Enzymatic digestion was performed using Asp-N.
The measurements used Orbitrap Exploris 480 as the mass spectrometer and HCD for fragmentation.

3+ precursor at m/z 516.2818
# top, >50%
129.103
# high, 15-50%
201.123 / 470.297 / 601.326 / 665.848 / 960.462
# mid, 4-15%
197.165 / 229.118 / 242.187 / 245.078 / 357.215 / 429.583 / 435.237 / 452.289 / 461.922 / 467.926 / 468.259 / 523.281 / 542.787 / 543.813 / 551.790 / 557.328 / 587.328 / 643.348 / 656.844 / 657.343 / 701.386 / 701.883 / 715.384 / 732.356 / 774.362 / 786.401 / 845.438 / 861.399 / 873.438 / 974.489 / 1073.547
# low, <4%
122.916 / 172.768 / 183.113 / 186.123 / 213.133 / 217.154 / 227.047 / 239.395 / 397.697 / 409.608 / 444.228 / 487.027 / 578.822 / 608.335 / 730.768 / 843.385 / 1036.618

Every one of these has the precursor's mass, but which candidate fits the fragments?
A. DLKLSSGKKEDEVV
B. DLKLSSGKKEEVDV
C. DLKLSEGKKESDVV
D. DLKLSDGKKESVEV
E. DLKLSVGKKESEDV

A (DLKLSSGKKEDEVV). Number of matched b and y ions: 10 for A, 8 for B, 8 for C, 6 for D and 5 for E.

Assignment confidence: very strong
Annotated peaks: a2 = 201.12; y2 = 217.15; b2 = 229.12; b3 = 357.22; b4-H2O = 452.29; b4 = 470.30; b10++ = 543.81; b5 = 557.33; b11++ = 601.33; b12-H2O++ = 656.84; b12-NH3++ = 657.34; b12++ = 665.85; b7 = 701.39; b13++ = 715.38